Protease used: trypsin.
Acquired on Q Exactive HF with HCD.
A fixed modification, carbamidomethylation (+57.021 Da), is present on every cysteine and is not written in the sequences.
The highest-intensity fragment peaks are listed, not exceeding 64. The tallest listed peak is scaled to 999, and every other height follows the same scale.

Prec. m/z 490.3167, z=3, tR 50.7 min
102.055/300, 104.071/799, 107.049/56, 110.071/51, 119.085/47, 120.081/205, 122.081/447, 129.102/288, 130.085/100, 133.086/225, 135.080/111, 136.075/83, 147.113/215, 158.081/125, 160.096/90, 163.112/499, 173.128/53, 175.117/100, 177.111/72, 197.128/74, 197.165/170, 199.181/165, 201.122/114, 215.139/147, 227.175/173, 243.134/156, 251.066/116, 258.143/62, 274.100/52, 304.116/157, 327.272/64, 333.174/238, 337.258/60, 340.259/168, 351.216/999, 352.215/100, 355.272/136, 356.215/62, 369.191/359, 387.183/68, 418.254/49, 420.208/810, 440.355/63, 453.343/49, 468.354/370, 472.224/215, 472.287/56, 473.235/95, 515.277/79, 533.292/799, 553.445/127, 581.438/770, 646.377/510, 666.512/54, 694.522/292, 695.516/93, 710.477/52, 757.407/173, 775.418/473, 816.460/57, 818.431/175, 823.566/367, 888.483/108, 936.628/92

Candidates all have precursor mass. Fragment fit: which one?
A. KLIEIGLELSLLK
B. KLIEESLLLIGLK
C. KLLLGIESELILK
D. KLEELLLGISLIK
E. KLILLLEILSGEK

KLILLLEILSGEK, choice E. Matched b and y ions by option: 2 for A, 2 for B, 3 for C, 1 for D and 11 for E.

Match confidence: 0.99
Matched peaks: 147.11 (y1), 333.17 (y3), 420.21 (y4), 533.29 (y5), 646.38 (y6), 775.42 (y7), 355.27 (b3), 468.35 (b4), 581.44 (b5), 694.52 (b6), 823.57 (b7), 129.10 (y1-18), 130.09 (y1-17), 258.14 (y2-18), 515.28 (y5-18), 757.41 (y7-18), 337.26 (b3-18), 327.27 (a3), 553.45 (a5), 173.13 (internal-LS-28), 199.18 (internal-LI-28), 201.12 (internal-LS), 215.14 (internal-LE-28), 227.18 (internal-LI), 243.13 (internal-LE), 274.10 (internal-SGE), 340.26 (internal-LIL), 356.22 (internal-LLE), 453.34 (internal-LILL), 102.06 (imm E)